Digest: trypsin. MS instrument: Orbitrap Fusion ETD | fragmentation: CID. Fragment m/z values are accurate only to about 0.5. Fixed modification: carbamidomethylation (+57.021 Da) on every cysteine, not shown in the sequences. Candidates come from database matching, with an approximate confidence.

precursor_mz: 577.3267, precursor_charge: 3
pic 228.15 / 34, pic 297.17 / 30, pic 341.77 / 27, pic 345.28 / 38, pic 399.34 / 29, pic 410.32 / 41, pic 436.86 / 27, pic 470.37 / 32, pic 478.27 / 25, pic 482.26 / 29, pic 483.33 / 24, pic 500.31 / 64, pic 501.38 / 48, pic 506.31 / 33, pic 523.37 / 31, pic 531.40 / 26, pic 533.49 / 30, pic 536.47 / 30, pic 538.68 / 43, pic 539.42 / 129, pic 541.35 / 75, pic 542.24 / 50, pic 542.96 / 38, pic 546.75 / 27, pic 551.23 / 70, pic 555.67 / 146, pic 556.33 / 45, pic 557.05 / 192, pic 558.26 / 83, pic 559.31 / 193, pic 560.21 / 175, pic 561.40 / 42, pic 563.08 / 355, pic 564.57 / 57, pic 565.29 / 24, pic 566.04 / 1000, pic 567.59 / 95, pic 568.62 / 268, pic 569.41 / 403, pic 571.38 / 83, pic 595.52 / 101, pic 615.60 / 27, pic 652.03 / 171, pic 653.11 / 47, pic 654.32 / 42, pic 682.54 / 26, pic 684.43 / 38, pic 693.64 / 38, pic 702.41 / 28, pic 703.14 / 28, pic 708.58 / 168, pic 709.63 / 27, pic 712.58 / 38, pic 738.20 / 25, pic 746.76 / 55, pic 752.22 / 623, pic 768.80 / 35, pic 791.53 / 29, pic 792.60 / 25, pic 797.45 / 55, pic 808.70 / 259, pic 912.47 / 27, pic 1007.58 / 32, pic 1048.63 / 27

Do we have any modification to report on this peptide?
Yes, this peptide has carbamylation on the N-terminus.

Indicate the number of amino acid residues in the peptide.
Peptide length = 16 residues.

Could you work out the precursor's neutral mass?
1728.958 Da [(m/z − 1.00728) × 3].

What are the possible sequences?
[Carbamyl]-ALSLLLHAADISHPTK - 0.85

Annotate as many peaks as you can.
752.22 (y(14)^2+), 569.41 (y(5)), 808.70 (y(15)^2+), 652.03 (y(12)^2+), 708.58 (y(13)^2+), 595.52 (y(11)^2+), 571.38 (prec-H2O^3+), 541.35 (b(5)), 797.45 (y(7)), 410.32 (b(4)-H2O), 345.28 (y(3)), 693.64 (b(13)^2+), 228.15 (b(2)), 470.37 (y(9)^2+), 523.37 (b(5)-H2O), 297.17 (b(3)-H2O), 791.53 (b(7)), 482.26 (y(4)), 1048.63 (b(10)), 682.54 (y(6))

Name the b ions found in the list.
b2, b5, b7, b10 and b13.

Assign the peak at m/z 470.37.
The m/z 470.37 peak is y(9)^2+, meaning the last 9 residues (AADISHPTK), charge 2+.